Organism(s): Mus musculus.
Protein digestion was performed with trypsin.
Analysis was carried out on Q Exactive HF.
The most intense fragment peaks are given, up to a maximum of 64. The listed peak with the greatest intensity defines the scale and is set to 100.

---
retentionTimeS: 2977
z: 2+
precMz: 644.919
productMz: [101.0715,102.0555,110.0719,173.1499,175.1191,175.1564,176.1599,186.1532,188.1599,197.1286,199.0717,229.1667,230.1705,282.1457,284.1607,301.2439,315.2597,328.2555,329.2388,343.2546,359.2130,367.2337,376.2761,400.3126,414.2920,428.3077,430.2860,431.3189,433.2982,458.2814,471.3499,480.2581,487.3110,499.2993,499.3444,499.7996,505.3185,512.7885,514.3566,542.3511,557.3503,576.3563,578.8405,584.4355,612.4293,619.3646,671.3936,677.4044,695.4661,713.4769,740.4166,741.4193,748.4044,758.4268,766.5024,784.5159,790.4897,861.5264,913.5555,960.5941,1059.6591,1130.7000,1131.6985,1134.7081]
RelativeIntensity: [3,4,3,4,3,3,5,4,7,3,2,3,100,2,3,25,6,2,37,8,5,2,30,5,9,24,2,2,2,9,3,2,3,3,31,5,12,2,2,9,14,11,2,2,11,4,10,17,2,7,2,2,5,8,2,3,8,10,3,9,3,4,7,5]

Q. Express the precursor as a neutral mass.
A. The neutral mass is 1287.823 Da, from (m/z − 1.00728) × 2.

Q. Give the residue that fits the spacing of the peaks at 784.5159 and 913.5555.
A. Gap 129.0396: glutamate (E), residue mass 129.0426.

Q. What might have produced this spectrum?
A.
* [+229.1629]-VVAITAEK[+229.1629] (confidence 99%)

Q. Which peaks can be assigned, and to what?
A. 102.0555 is immonium E | 230.1705 is whole tag | 301.2439 is a1 | 329.2388 is b1 | 376.2761 is y1 | 400.3126 is a2 | 428.3077 is b2 | 471.3499 is a3 | 487.3110 is y2-H2O | 499.3444 is b3 | 505.3185 is y2 | 576.3563 is y3 | 584.4355 is a4 | 612.4293 is b4 | 677.4044 is y4 | 695.4661 is b5-H2O | 713.4769 is b5 | 766.5024 is b6-H2O | 784.5159 is b6 | 790.4897 is y5 | 861.5264 is y6 | 913.5555 is b7 | 960.5941 is y7

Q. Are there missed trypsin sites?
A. There are none.